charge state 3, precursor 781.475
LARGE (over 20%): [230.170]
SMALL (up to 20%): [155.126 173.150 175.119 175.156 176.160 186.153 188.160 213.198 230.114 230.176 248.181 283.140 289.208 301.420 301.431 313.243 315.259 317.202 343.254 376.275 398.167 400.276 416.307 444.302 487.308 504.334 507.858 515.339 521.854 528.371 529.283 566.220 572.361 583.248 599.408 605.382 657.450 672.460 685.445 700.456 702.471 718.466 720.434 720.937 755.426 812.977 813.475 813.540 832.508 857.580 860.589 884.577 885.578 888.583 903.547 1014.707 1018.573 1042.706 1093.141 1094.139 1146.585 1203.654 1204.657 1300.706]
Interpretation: (tmt)-LTAGLK(tmt)PGQDANLTQK(tmt) - 99%
Mods: a TMT 6/10/11-plex tag on the N-terminus, a TMT 6/10/11-plex tag on K6 and a TMT 6/10/11-plex tag on K16; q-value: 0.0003; Protein match: Trafficking protein particle complex subunit 11 (Trappc11, B2RXC1); Residues: 789-804; Species: Mus musculus; Measured neutral mass: 2341.403 Da; Residues whose order the peaks leave open: G8-Q9
Fragment annotation: 230.114 (internal TAG); 230.170 (intact tag); 283.140 (internal PGQ); 315.259 (a1); 343.254 (b1); 376.275 (y1); 398.167 (internal PGQD); 416.307 (a2); 444.302 (b2); 487.308 (y2-NH3); 504.334 (y2); 515.339 (b3); 521.854 (b6++); 528.371 (internal GLK(tmt)); 572.361 (b4); 583.248 (internal PGQDAN); 599.408 (internal AGLK(tmt)); 605.382 (y3); 657.450 (a5); 685.445 (b5); 700.456 (y4-H2O); 718.466 (y4); 720.434 (b10++); 720.937 (b10++ isotope); 812.977 (b12++); 832.508 (y5); 903.547 (y6); 1014.707 (a6); 1018.573 (y7); 1042.706 (b6); 1203.654 (y9); 1300.706 (y10)

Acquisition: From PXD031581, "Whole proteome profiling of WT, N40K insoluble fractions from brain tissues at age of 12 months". The sample under study is from Mus musculus. Insoluble proteome of hippocampus from 12-month-old wild-type and N40K transgenic mice (splicing-related Alzheimer's disease model) was profiled to find protein changes in insoluble fractions. Samples were TMT-multiplexed and fractionated by basic pH reverse-phase chromatography before LC-MS/MS. Experimental condition: run type: fraction series; material: hippocampus; time: 12 months of age; extract: RIPA-insoluble fraction (8 M urea, 2% SDS); tmt mix: wild type and N40K transgenic; fraction: 29. Digestion was done with trypsin. Mass spectrometer: Q Exactive HF. Fragmentation method: HCD.